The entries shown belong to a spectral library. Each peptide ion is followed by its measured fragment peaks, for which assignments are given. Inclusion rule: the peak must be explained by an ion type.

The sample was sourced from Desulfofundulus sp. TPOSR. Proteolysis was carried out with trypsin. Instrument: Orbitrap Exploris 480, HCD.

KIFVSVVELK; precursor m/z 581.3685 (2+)
102.055 [14.35] imm E
120.082 [17.06] imm F
129.103 [100.00] y1-H2O
147.113 [13.82] y1
260.198 [16.93] y2
488.313 [11.73] y4
674.420 [23.67] b6
920.547 [84.63] y8
1033.633 [26.15] y9
Estimated probability: 99%